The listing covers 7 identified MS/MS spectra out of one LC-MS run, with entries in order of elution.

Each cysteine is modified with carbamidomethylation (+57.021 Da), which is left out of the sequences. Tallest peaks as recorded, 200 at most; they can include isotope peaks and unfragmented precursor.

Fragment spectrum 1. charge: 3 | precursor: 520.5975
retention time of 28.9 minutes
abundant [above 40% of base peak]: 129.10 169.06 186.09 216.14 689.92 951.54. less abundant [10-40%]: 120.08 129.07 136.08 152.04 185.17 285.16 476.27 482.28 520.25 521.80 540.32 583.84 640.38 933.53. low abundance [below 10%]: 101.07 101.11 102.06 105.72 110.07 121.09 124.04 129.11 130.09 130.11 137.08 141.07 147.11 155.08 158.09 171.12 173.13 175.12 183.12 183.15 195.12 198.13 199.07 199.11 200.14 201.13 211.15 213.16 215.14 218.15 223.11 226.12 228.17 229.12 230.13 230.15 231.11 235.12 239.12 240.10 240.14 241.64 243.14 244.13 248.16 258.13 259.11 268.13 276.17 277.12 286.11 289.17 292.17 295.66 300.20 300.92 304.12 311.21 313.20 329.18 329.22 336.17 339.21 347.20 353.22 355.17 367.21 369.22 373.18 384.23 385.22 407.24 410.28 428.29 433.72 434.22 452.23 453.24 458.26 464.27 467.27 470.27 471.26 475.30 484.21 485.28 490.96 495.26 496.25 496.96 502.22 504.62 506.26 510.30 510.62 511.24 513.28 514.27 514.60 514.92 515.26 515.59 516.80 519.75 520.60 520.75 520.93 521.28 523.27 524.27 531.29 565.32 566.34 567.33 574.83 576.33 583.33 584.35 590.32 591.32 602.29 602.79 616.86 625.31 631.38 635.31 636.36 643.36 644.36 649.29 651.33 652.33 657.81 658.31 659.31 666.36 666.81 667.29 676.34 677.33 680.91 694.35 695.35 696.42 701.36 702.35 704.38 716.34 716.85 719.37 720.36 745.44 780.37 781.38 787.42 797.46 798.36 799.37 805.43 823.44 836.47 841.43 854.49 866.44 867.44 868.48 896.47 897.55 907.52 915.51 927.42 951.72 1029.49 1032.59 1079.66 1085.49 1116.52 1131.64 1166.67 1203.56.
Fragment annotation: 147.11 = y1 +K, 218.15 = y2 +A, 347.20 = y3 +E, 475.30 = y4 +K, 590.32 = y5 +D, 295.66 = y5++, 719.37 = y6 +E, 866.44 = y7 +F, 433.72 = y7++, 1029.49 = y8 +Y, 1203.56 = y10 +SS, 602.29 = y10++, 666.81 = y11++ +E, 716.34 = y12++ +V, 228.17 = b2 +KV, 694.35 = b6, 841.43 = b7 +F, 1085.49 = b9 +ED, 129.10 = y1-H2O, 130.09 = y1-NH3, 200.14 = y2-H2O, 201.13 = y2-NH3, 329.18 = y3-H2O, 458.26 = y4-NH3, 701.36 = y6-H2O, 702.35 = y6-NH3, 657.81 = y11-H2O++, 211.15 = b2-NH3, 339.21 = b3-H2O, 513.28 = b5-H2O, 676.34 = b6-H2O, 677.33 = b6-NH3, 101.11 = a1, 329.22 = a3, 666.36 = a6, 514.92 = precursor-NH3+++, 520.60 = precursor+++, 102.06 = E immonium, 120.08 = F immonium, 136.08 = Y immonium, 121.09 = F immonium isotope, 130.11 = y1-H2O isotope, 137.08 = Y immonium isotope, 434.22 = y7++ isotope, 515.26 = precursor-NH3+++ isotope, 515.59 = precursor-NH3+++ 2nd isotope, 520.93 = precursor+++ isotope, 591.32 = y5 isotope, 602.79 = y10++ isotope, 658.31 = y11-H2O++ isotope, 695.35 = b6 isotope, 716.85 = y12++ isotope, 867.44 = y7 isotope
Candidate peptides:
1. KVESSYFEDKEAK - good, 90%
Calculated mass: 1558.7515 Da | Neutral mass: 1558.771 Da

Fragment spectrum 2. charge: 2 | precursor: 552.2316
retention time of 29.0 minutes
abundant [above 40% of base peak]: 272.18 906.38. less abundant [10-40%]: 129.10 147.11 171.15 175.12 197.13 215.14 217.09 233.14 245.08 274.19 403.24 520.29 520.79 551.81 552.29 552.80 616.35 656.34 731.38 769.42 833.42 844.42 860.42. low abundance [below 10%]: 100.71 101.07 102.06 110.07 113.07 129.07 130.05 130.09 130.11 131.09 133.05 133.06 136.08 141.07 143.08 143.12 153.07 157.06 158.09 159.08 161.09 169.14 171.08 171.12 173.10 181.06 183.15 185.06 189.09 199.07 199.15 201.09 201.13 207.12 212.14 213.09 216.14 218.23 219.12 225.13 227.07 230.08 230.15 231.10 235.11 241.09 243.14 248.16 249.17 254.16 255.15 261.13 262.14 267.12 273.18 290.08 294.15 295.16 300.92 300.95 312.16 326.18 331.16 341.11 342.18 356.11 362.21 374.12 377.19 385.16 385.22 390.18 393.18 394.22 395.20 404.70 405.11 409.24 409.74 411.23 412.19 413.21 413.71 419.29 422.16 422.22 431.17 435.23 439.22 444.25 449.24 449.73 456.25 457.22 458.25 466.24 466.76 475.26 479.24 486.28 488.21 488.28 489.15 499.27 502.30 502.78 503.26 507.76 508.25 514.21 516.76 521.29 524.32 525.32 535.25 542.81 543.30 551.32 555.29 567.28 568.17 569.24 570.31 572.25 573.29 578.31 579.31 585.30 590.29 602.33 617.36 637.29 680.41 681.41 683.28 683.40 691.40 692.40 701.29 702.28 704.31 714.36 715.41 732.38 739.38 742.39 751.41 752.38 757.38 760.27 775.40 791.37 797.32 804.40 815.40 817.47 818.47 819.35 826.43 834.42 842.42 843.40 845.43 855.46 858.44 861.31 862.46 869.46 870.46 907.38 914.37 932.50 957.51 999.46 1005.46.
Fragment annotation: 147.11 = y1 +K, 294.15 = y2 +M(+15.99), 457.22 = y3 +Y, 572.25 = y4 +D, 701.29 = y5 +E, 431.17 = y6++ +C, 243.14 = b2 +EL, 129.10 = y1-H2O, 130.09 = y1-NH3, 230.15 = y2-CH4SO, 508.25 = y4-CH4SO, 637.29 = y5-CH4SO, 683.28 = y5-H2O, 797.32 = y6-CH4SO, 422.16 = y6-H2O++, 225.13 = b2-H2O, 385.16 = b3-H2O, 514.21 = b4-H2O, 102.06 = a1, 215.14 = a2, 133.05 = C(cam) immonium, 136.08 = Y immonium, 130.11 = y1-H2O isotope, 131.09 = y1-NH3 isotope, 295.16 = y2 isotope
Candidate peptides:
1. ELCEDYM(+15.99)K - good, 90%
Calculated mass: 1102.4311 Da | Neutral mass: 1102.449 Da
Likely interfering peptide: DEEDNVEVR (2+, m/z 552.75): 175.12 = y1, 245.08 = b2, 274.19 = y2, 374.12 = b3, 403.24 = y3, 489.15 = b4, 616.35 = y5, 731.38 = y6, 860.42 = y7

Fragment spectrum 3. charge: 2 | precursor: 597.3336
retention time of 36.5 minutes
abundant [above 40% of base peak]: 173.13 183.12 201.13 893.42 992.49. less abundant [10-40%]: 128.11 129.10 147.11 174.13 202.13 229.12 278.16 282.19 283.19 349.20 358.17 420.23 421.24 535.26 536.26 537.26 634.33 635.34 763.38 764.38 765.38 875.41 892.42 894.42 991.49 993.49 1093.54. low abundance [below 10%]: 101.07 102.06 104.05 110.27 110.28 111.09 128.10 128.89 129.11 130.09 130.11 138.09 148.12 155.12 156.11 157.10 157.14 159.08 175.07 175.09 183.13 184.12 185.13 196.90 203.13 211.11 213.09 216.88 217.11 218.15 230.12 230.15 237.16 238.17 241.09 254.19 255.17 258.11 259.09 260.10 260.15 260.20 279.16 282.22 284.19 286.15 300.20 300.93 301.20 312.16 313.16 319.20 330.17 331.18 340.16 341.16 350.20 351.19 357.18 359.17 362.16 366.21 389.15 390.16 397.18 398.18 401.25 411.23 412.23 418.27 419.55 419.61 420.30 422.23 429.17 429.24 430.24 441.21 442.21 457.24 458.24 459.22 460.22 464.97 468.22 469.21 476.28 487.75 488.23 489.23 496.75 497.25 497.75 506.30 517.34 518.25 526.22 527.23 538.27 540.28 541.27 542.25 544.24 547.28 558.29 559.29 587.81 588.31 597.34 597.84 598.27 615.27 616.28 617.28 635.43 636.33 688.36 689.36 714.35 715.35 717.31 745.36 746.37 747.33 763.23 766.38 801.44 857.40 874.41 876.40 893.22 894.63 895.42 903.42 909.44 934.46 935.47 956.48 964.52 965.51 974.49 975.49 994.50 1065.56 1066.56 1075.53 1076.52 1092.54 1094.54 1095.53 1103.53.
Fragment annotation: 147.11 = y1 +K, 260.20 = y2 +I, 476.28 = y4 +TD, 688.36 = y6 +PD, 801.44 = y7 +L, 964.52 = y8 +Y, 1065.56 = y9 +T, 230.15 = b2 +KT, 506.30 = b4 +YL, 934.46 = b8, 129.10 = y1-H2O, 130.09 = y1-NH3, 459.22 = b8-NH3++, 130.11 = y1-H2O isotope, 148.12 = y1 isotope, 689.36 = y6 isotope, 935.47 = b8 isotope, 965.51 = y8 isotope, 1066.56 = y9 isotope
Candidate peptides:
1. KTYLPDTDIK - good, 90%
Calculated mass: 1192.6340 Da | Neutral mass: 1192.653 Da

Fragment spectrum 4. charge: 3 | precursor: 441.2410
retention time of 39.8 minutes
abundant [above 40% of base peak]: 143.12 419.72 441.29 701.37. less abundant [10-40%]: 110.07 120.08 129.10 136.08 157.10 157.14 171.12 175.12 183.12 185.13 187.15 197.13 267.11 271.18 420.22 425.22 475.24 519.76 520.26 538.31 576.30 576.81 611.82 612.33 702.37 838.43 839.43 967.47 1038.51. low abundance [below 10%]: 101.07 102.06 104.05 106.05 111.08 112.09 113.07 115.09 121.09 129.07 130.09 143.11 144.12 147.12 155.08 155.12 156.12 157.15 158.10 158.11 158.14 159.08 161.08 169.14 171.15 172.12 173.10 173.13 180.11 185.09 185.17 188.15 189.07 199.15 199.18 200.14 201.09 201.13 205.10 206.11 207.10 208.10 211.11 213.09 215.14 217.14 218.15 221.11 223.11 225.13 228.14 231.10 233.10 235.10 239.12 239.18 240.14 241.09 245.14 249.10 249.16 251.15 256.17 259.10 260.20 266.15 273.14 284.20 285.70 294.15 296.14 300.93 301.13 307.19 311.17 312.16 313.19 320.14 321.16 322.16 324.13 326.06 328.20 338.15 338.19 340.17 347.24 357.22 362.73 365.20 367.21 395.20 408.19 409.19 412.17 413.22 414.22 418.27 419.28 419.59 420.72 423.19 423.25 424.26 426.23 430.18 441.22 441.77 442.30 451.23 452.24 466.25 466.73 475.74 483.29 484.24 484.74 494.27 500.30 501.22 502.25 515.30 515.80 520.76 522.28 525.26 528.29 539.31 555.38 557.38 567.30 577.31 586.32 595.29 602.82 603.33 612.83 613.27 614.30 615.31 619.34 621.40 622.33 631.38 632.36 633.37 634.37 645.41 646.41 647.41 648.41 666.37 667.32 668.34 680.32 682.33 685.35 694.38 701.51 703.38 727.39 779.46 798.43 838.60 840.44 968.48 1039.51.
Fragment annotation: 175.12 = y1 +R, 338.19 = y2 +Y, 425.22 = y3 +S, 538.31 = y4 +I, 701.37 = y5 +Y, 838.43 = y6 +H, 419.72 = y6++, 967.47 = y7 +E, 484.24 = y7++, 1038.51 = y8 +A, 519.76 = y8++, 576.30 = y9++ +L, 611.82 = y10++ +A, 171.12 = b2 +VA, 284.20 = b3 +L, 311.17 = b6++ +AEH, 158.10 = y1-NH3, 321.16 = y2-NH3, 408.19 = y3-NH3, 475.24 = y7-H2O++, 567.30 = y9-H2O++, 602.82 = y10-H2O++, 603.33 = b6-H2O, 143.12 = a2, 157.14 = int. AL-CO, 173.10 = int. AE-CO, 173.13 = int. IS-CO, 183.12 = int. IS-H2O, 185.13 = int. AL, 201.09 = int. AE, 201.13 = int. IS, 239.12 = int. EH-CO, 249.10 = int. EH-H2O, 256.17 = int. ALA, 267.11 = int. EH, 273.14 = int. HY-CO, 301.13 = int. HY, 414.22 = int. HYI, 451.23 = int. LAEH, 102.06 = E immonium, 110.07 = H immonium, 112.09 = R-NH3 immonium, 136.08 = Y immonium, 111.08 = H immonium isotope, 144.12 = a2 isotope, 172.12 = b2 isotope, 420.22 = y6++ isotope, 420.72 = y6++ 2nd isotope, 426.23 = y3 isotope, 452.24 = int. LAEH isotope, 475.74 = y7-H2O++ isotope, 484.74 = y7++ isotope, 520.26 = y8++ isotope, 520.76 = y8++ 2nd isotope, 539.31 = y4 isotope, 576.81 = y9++ isotope, 577.31 = y9++ 2nd isotope, 612.33 = y10++ isotope, 612.83 = y10++ 2nd isotope, 702.37 = y5 isotope, 703.38 = y5 2nd isotope, 839.43 = y6 isotope, 840.44 = y6 2nd isotope, 968.48 = y7 isotope, 1039.51 = y8 isotope
Candidate peptides:
1. VALAEHYISYR - firm, 99%
Calculated mass: 1320.6826 Da | Neutral mass: 1320.701 Da

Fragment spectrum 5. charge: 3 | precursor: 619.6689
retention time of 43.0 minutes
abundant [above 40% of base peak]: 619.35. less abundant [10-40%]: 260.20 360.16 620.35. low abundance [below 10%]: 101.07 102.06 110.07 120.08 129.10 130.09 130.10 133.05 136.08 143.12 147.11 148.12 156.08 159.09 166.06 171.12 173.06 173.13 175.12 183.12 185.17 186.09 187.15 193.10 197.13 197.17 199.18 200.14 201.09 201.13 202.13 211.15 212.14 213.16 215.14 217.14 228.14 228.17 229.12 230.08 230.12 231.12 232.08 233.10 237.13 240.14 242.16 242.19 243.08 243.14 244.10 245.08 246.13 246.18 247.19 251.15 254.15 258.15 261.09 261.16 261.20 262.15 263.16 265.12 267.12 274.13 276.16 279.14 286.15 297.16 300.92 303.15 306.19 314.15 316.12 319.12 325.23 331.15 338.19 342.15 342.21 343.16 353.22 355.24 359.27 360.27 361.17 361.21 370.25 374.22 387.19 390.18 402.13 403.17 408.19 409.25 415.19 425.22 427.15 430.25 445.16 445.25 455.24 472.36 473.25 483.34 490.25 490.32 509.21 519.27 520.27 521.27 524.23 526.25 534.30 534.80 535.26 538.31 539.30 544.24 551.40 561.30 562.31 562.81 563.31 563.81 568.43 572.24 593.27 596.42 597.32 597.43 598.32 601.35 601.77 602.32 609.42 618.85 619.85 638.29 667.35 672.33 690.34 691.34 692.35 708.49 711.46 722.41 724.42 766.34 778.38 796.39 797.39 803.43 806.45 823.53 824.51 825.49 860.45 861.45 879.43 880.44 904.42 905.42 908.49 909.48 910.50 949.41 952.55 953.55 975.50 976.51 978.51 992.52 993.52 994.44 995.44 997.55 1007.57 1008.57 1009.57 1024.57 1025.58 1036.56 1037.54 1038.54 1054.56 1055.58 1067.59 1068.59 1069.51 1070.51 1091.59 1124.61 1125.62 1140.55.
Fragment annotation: 147.11 = y1 +K, 246.18 = y2 +V, 361.21 = y3 +D, 561.30 = y5 +AE, 690.34 = y6 +E, 803.43 = y7 +I, 860.45 = y8 +G, 242.19 = b2 +KI, 370.25 = b3 +Q, 483.34 = b4 +I, 596.42 = b5 +I, 711.46 = b6 +D, 825.49 = b7 +N, 997.55 = b9 +GD, 1054.56 = b10 +G, 129.10 = y1-H2O, 130.09 = y1-NH3, 228.17 = y2-H2O, 672.33 = y6-H2O, 353.22 = b3-NH3, 1036.56 = b10-H2O, 1037.54 = b10-NH3, 519.27 = b10-NH3++, 568.43 = a5, 230.08 = int. GDG, 286.15 = int. DGI, 316.12 = int. AED, 342.21 = int. IID, 355.24 = int. IQI, 402.13 = int. DNGD, 415.19 = int. DGIE, 445.16 = int. EAED, 101.07 = Q immonium, 102.06 = E immonium, 148.12 = y1 isotope, 247.19 = y2 isotope, 597.43 = b5 isotope, 691.34 = y6 isotope, 692.35 = y6 2nd isotope, 861.45 = y8 isotope, 1038.54 = b10-NH3 isotope, 1055.58 = b10 isotope
Candidate peptides:
1. KIQIIDNGDGIEAEDVK - firm, 99%
Calculated mass: 1855.9527 Da | Neutral mass: 1855.985 Da
Likely interfering peptide: VACLEEISYR (2+, m/z 620.31): 171.12 = b2, 175.12 = y1, 331.15 = b3, 338.19 = y2, 425.22 = y3, 538.31 = y4, 667.35 = y5, 796.39 = y6, 909.48 = y7, 1069.51 = y8, 1140.55 = y9

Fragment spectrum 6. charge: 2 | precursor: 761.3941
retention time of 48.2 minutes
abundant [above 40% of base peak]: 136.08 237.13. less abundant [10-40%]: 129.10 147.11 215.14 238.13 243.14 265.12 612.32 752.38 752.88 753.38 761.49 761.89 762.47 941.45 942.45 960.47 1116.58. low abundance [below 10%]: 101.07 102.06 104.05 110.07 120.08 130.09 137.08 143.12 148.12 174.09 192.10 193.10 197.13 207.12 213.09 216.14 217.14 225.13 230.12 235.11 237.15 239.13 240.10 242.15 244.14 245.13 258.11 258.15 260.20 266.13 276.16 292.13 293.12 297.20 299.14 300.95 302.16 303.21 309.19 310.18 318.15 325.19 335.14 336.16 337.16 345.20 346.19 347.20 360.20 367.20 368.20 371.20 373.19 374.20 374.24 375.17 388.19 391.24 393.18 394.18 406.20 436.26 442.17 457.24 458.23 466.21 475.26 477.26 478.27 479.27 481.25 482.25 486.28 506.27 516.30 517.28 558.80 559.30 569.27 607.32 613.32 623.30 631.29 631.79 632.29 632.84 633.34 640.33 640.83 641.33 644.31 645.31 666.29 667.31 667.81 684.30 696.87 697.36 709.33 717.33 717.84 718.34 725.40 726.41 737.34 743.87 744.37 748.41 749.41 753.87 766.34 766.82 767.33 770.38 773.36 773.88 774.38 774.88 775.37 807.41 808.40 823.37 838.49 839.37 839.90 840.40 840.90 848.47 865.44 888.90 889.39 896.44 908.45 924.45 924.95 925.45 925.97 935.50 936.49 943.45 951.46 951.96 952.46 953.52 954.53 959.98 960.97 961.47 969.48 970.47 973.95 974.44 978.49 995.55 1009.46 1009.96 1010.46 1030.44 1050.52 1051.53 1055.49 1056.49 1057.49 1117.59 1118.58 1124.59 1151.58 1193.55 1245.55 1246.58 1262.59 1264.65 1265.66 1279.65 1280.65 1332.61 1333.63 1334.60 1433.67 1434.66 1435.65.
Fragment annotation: 147.11 = y1 +K, 276.16 = y2 +E, 347.20 = y3 +A, 475.26 = y4 +Q, 612.32 = y5 +H, 725.40 = y6 +I, 838.49 = y7 +I, 953.52 = y8 +D, 477.26 = y8++, 1116.58 = y9 +Y, 558.80 = y9++, 1279.65 = y10 +Y, 640.33 = y10++, 696.87 = y11++ +L, 243.14 = b2 +EL, 406.20 = b3 +Y, 569.27 = b4 +Y, 684.30 = b5 +D, 129.10 = y1-H2O, 130.09 = y1-NH3, 258.15 = y2-H2O, 457.24 = y4-H2O, 458.23 = y4-NH3, 935.50 = y8-H2O, 936.49 = y8-NH3, 225.13 = b2-H2O, 388.19 = b3-H2O, 666.29 = b5-H2O, 102.06 = a1, 215.14 = a2, 752.38 = precursor-H2O++, 752.88 = precursor-NH3++, 442.17 = int. YYD, 466.21 = int. HQAE, 479.27 = int. DIIH, 101.07 = Q immonium, 110.07 = H immonium, 136.08 = Y immonium, 137.08 = Y immonium isotope, 148.12 = y1 isotope, 216.14 = a2 isotope, 244.14 = b2 isotope, 559.30 = y9++ isotope, 613.32 = y5 isotope, 640.83 = y10++ isotope, 641.33 = y10++ 2nd isotope, 726.41 = y6 isotope, 753.38 = precursor-NH3++ isotope, 753.87 = precursor-NH3++ 2nd isotope, 954.53 = y8 isotope, 1117.59 = y9 isotope, 1280.65 = y10 isotope
Candidate peptides:
1. ELYYDIIHQAEK - firm, 99%
Calculated mass: 1520.7511 Da | Neutral mass: 1520.774 Da

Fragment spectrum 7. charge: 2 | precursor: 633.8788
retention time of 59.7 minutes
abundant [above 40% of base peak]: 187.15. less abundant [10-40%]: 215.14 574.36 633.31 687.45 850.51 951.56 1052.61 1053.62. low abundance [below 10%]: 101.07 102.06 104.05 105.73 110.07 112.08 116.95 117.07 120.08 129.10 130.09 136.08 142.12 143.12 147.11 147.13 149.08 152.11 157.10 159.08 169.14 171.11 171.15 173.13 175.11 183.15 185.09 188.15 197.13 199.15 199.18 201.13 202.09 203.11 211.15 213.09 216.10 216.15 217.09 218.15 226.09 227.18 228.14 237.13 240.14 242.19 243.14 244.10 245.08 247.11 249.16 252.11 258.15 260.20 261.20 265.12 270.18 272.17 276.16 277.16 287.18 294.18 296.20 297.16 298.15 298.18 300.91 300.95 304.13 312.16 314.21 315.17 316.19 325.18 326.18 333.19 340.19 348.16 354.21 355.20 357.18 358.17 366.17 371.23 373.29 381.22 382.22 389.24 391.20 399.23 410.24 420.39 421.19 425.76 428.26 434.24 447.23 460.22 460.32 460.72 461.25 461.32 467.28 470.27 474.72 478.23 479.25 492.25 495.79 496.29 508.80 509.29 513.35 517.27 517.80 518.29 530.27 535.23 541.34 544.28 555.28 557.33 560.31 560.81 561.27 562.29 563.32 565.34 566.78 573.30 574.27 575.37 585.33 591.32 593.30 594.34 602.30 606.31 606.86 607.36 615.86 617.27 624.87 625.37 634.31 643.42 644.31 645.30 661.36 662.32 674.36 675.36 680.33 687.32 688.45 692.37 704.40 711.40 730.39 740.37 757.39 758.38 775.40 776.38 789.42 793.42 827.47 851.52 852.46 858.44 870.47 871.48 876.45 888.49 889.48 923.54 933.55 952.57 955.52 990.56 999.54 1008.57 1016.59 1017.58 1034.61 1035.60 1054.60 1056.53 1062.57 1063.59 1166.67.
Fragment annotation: 147.11 = y1 +K, 260.20 = y2 +L, 373.29 = y3 +L, 460.32 = y4 +S, 574.36 = y5 +N, 687.45 = y6 +L, 850.51 = y7 +Y, 425.76 = y7++, 951.56 = y8 +T, 1052.61 = y9 +T, 215.14 = b2 +TL, 316.19 = b3 +T, 129.10 = y1-H2O, 130.09 = y1-NH3, 242.19 = y2-H2O, 557.33 = y5-NH3, 933.55 = y8-H2O, 467.28 = y8-H2O++, 1034.61 = y9-H2O, 1035.60 = y9-NH3, 517.80 = y9-H2O++, 197.13 = b2-H2O, 298.18 = b3-H2O, 399.23 = b4-H2O, 789.42 = b7-H2O, 876.45 = b8-H2O, 187.15 = a2, 624.87 = precursor-H2O++, 173.13 = int. SL-CO, 175.11 = int. TT-CO, 185.09 = int. TT-H2O, 199.18 = int. LL-CO, 201.13 = int. SL, 202.09 = int. NS, 203.11 = int. TT, 227.18 = int. LL, 228.14 = int. LN, 237.13 = int. TY-CO, 247.11 = int. TY-H2O, 249.16 = int. YL-CO, 265.12 = int. TY, 277.16 = int. YL, 296.20 = int. SLL-H2O, 297.16 = int. LNS-H2O, 314.21 = int. SLL, 315.17 = int. LNS, 348.16 = int. TTY-H2O, 366.17 = int. TTY, 391.20 = int. YLN, 428.26 = int. LNSL, 492.25 = int. TYLN, 136.08 = Y immonium, 188.15 = a2 isotope, 216.15 = b2 isotope, 261.20 = y2 isotope, 461.32 = y4 isotope, 575.37 = y5 isotope, 688.45 = y6 isotope, 851.52 = y7 isotope, 952.57 = y8 isotope, 1053.62 = y9 isotope
Candidate peptides:
1. TLTTYLNSLLK - firm, 99%
Calculated mass: 1265.7231 Da | Neutral mass: 1265.743 Da

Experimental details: Sample conditions: material: bacterial cells; medium: meat simulation medium; time: exponential growth phase. Enzyme used for proteolysis: trypsin. The fragmentation method was HCD, and the measurements were made on Q Exactive HF-X.